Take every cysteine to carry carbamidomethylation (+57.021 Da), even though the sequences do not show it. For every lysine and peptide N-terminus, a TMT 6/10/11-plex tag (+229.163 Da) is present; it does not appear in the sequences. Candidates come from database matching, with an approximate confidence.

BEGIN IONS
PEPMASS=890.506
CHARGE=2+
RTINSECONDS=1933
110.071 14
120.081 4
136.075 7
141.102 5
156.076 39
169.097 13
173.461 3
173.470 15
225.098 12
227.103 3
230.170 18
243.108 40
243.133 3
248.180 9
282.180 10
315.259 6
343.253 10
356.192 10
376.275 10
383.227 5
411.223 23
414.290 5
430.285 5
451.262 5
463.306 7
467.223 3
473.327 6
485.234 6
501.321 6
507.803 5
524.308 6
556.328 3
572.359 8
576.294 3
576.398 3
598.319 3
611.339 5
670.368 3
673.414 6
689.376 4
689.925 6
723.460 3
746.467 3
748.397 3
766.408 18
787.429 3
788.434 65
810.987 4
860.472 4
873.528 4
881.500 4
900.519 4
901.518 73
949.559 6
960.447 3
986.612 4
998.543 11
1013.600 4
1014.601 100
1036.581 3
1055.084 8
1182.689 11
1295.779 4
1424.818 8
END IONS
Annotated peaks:
110.071 → immonium H
141.102 → int PA-28
156.076 → y1
169.097 → int PA
225.098 → y2-18
230.170 → whole tag
243.108 → y2
243.133 → int LE
282.180 → int IPA
315.259 → a1
343.253 → b1
356.192 → y3
411.223 → int PALE
430.285 → b2
467.223 → y4-18
473.327 → a3
485.234 → y4
501.321 → b3
524.308 → int PALEI
572.359 → b4
598.319 → y5
611.339 → int PALEIS
748.397 → y7-18
766.408 → y7
788.434 → b6
873.528 → a7
881.500 → prec-18^2
901.518 → b7
986.612 → a8
1014.601 → b8
1182.689 → b10
1295.779 → b11
1424.818 → b12
Sequence: ISAATDIIPALEISH, almost certain
Molecular formula: C77[13C]4H135N18[15N]O25 | Share of listed intensity explained: 77% | Bonds covered: 12 of 14 | Order taken from the database: T5-D6, P9-A10

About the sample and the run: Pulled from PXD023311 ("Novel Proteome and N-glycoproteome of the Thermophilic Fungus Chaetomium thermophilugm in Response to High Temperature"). Biological source: Thermochaetoides thermophila. Conditions of this sample: strain: CGMCC 3.17990; material: mycelium; medium: CCM medium; time: 3 days growth; temperature: 30, 50 and 55 °C mixed in one TMT set; fraction: 4. The peptides result from digestion with trypsin. Which instrument and fragmentation? Q Exactive Plus and HCD.